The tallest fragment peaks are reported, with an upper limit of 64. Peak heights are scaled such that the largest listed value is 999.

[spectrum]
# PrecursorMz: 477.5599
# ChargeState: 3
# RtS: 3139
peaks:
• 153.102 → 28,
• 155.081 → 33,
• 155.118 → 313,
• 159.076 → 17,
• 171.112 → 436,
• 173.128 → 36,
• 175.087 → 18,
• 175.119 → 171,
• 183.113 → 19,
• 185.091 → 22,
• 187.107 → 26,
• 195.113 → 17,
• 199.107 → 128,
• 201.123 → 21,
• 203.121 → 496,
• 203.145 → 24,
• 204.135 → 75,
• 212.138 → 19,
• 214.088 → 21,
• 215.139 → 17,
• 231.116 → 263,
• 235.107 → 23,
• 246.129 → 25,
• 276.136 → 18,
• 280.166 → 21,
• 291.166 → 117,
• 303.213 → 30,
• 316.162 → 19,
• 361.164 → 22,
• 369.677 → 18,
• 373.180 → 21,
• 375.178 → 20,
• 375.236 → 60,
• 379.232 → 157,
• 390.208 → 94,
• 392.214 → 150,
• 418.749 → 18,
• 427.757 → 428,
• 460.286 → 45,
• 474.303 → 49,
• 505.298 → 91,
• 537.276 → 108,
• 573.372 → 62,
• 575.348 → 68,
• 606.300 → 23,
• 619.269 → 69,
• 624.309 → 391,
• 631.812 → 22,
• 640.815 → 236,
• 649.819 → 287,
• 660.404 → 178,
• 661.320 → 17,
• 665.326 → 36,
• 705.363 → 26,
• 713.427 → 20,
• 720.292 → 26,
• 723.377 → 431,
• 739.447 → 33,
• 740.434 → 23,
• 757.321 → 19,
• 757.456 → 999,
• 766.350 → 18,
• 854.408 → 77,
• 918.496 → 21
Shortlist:
1. M[Oxidation]KLDDFC[Carbamidomethyl]ITSGK - strong, 90%
Elemental formula: C60H99N15O21S2
Matched intensity: 9%
Source protein: Polyphosphate kinase-2-related domain-containing protein (Rmet_0152, Q1LS38)
Residues: 1-12
Precursor neutral mass: 1429.658 Da
Order taken from the database: M1-K2, G11-K12
Fragment ions:
- 204.135: y2
- 291.166: y3
- 392.214: y4
- 505.298: y5
- 665.326: y6
- 276.136: b2
- 195.113: b3^2
- 619.269: b5
- 766.350: b6
- 187.107: y2-NH3
- 212.138: b2-CH4SO
Likely interfering peptide: VMVSFGTGR (2+), giving y1 175.119, b2 231.116, y4 390.208, y5 537.276, y6 624.309, y7 723.377

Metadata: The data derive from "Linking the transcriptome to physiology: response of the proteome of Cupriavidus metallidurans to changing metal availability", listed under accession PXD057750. Sample: Cupriavidus metallidurans CH34. Sample details: medium: Tris-buffered mineral salt medium with sodium gluconate. Enzyme used for proteolysis: trypsin. Instrument = Orbitrap Exploris 480; fragmentation = HCD.